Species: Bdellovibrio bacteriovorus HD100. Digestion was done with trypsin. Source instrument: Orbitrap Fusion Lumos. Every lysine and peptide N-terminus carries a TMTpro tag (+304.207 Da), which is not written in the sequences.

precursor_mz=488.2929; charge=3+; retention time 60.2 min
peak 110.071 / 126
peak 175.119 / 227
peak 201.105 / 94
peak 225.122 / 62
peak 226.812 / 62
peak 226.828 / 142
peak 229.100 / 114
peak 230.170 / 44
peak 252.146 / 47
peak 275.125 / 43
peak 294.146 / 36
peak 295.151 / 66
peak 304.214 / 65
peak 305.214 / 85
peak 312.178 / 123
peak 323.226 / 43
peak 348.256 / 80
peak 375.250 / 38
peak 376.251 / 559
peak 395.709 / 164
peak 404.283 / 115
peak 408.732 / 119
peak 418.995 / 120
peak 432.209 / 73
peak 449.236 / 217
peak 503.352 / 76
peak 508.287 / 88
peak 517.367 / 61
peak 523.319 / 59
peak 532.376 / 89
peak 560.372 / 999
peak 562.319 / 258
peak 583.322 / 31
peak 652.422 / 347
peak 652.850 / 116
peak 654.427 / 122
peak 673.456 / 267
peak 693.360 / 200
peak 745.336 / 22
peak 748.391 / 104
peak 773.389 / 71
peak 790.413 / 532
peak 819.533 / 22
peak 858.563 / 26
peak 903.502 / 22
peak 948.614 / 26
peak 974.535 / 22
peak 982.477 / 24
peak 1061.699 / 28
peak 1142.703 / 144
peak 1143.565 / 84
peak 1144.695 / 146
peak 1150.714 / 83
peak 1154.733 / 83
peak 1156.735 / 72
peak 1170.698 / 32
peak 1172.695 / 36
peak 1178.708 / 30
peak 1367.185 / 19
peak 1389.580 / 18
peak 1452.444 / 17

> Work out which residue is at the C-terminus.
It is arginine (R).

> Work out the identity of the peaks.
175.119 → y1+
312.178 → y2+
449.236 → y3+
225.122 → y3++
562.319 → y4+
693.360 → y5+
790.413 → y6+
395.709 → y6++
903.502 → y7+
974.535 → y8+
376.251 → b1+
560.372 → b3+
673.456 → b4+
295.151 → y2-NH3+
432.209 → y3-NH3+
773.389 → y6-NH3+
348.256 → a1+
532.376 → a3+
201.105 → int. PM-CO
229.100 → int. PM
275.125 → int. HH
110.071 → H immonium
305.214 → intact tag

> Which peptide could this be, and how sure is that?
  ALALPMIHHR 99%

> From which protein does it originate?
Aspartate aminotransferase (B9G79_11495, A0A1Z3N9M2), residues 23 to 32.

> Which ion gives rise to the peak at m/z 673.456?
m/z 673.456 is identified as b4+, representing the first 4 residues (ALAL), charge 1+.